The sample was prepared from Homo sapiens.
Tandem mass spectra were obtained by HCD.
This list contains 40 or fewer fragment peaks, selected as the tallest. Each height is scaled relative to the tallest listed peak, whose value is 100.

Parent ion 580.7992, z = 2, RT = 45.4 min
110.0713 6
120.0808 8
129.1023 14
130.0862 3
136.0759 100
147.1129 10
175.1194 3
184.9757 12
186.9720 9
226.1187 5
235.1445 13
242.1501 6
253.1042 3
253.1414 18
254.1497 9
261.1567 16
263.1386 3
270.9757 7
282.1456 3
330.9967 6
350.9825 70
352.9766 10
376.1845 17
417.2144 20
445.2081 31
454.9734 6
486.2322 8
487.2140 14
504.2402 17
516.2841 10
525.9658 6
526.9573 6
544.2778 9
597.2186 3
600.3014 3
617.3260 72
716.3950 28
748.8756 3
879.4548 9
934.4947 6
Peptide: [-17.0265]-QGIYVLQDNK, probability 99%
Modified residues: cyclisation to pyroglutamate on the N-terminus | Molecular formula: C52H81N13O17 | Monoisotopic mass: 1159.5873 Da | Error: -3.0 ppm | From protein: Trafficking protein particle complex subunit 6B (TRAPPC6B, Q86SZ2) | Measured neutral mass: 1159.584 Da | Residues the ladder does not order: Q1-I3
Fragment annotation:
y(1)-H2O 129.1023
y(1)-NH3 130.0862
Imm-Y 136.0759
y(1) 147.1129
int. YV-CO 235.1445
int. LQ 242.1501
a(3) 254.1497
y(2) 261.1567
int. YV 263.1386
b(3) 282.1456
y(3) 376.1845
a(4) 417.2144
b(4) 445.2081
y(4)-H2O 486.2322
y(4)-NH3 487.2140
y(4) 504.2402
y(9)-H2O++ 516.2841
b(5) 544.2778
y(5)-NH3 600.3014
y(5) 617.3260
y(6) 716.3950
y(7) 879.4548